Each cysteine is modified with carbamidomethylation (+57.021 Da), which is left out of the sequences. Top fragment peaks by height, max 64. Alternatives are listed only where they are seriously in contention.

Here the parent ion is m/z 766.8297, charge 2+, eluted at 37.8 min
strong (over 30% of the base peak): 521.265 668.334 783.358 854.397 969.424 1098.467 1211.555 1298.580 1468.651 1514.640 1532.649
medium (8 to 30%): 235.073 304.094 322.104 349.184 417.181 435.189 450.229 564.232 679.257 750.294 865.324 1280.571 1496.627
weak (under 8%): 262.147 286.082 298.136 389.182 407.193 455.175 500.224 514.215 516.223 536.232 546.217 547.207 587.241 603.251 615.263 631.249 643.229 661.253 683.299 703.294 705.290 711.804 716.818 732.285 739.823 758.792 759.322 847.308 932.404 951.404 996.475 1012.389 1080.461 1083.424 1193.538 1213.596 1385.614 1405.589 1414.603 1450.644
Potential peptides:
1. M(ox)SSLEDADFATSSR (99%)
Modifications: oxidation on M1; Elemental formula: C61H97N17O27S; Calculated mass: 1531.6461 Da; Precursor mass error: -0.8 ppm; Bond coverage: 12 of 13; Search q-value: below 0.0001
Peak identities: 235.073 = b2, 262.147 = y2, 304.094 = b3-H2O, 322.104 = b3, 349.184 = y3, 407.193 = a4, 417.181 = b4-H2O, 435.189 = b4, 450.229 = y4, 521.265 = y5, 546.217 = b5-H2O, 564.232 = b5, 615.263 = b6-CH4SO, 661.253 = b6-H2O, 668.334 = y6, 679.257 = b6, 732.285 = b7-H2O, 750.294 = b7, 783.358 = y7, 847.308 = b8-H2O, 854.397 = y8, 865.324 = b8, 951.404 = y9-H2O, 969.424 = y9, 1012.389 = b9, 1080.461 = y10-H2O, 1083.424 = b10, 1098.467 = y10, 1193.538 = y11-H2O, 1211.555 = y11, 1280.571 = y12-H2O, 1298.580 = y12, 1385.614 = y13, 1532.649 = p

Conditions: The sample was digested using trypsin. Instrument of acquisition: timsTOF Pro.